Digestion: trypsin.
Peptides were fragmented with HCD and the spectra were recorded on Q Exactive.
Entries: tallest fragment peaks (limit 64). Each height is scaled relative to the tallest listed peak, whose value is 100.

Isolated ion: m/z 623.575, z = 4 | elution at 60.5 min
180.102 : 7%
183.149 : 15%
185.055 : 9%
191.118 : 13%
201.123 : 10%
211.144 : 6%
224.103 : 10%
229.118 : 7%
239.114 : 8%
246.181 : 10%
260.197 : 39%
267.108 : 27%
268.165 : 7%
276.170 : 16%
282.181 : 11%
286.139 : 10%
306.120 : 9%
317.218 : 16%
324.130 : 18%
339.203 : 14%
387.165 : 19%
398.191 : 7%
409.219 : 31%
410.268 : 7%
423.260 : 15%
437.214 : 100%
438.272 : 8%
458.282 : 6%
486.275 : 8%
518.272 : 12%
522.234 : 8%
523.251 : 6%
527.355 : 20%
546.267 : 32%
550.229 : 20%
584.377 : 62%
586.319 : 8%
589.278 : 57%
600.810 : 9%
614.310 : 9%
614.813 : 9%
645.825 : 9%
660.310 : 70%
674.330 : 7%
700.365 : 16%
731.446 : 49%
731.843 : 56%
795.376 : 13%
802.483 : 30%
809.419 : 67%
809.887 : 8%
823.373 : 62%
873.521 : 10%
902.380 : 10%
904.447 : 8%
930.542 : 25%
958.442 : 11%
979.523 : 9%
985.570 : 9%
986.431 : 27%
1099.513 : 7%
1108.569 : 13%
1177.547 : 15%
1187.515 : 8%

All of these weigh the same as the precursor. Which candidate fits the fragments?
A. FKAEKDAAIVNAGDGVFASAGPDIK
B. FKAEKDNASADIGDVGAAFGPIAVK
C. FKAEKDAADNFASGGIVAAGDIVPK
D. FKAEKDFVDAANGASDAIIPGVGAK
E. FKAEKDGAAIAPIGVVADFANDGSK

(B)

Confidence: 0.99
Explained peaks:
m/z 246.181: y2
m/z 268.165: int. GPI
m/z 276.170: b2
m/z 282.181: int. PIA
m/z 286.139: int. DIG
m/z 317.218: y3
m/z 339.203: int. GPIA
m/z 523.251: b10-17^2
m/z 527.355: y5
m/z 584.377: y6
m/z 589.278: b11^2
m/z 645.825: b12^2
m/z 674.330: b13^2
m/z 731.446: y7
m/z 731.843: b14^2
m/z 802.483: y8
m/z 809.887: b16^2
m/z 873.521: y9
m/z 904.447: b8
m/z 930.542: y10
m/z 1108.569: y23^2
m/z 1177.547: b11